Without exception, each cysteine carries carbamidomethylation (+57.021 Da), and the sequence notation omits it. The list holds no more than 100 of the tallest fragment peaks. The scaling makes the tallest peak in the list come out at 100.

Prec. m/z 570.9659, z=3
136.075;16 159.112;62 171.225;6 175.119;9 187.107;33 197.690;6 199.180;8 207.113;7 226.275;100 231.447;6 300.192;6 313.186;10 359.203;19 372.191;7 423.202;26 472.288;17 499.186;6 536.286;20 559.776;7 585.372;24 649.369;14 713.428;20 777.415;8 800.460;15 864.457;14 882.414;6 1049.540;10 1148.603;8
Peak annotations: 175.12 -> y(1)+ +R, 423.20 -> y(3)+ +TM(+15.99), 536.29 -> y(4)+ +I, 649.37 -> y(5)+ +L, 864.46 -> y(7)+ +SQ, 1049.54 -> y(9)+ +NA, 187.11 -> b(2)+ +SV, 300.19 -> b(3)+ +I, 359.20 -> y(3)-CH4SO+, 472.29 -> y(4)-CH4SO+, 585.37 -> y(5)-CH4SO+, 713.43 -> y(6)-CH4SO+, 800.46 -> y(7)-CH4SO+, 1148.60 -> y(10)-CH4SO+, 159.11 -> a(2)+, 313.19 -> IAQ internal, 136.08 -> imm(Y)
Match: SVIAQYNASQLITM(+15.99)R (99%)
Modified residues: oxidation on M14
Matched intensity: 66%
Backbone bonds with an ion: 8 of 14
Source protein: Prohibitin (CHLRE_02g088000v5, A8I8V6)
Residues: 139-153
Protein's organism: Chlamydomonas reinhardtii
Measured neutral mass: 1709.876 Da

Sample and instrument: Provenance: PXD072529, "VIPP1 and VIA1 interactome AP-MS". Species listed for the study: Synechocystis sp. PCC 6803 and Chlamydomonas reinhardtii. Cleaved with trypsin. Fragmentation method: HCD.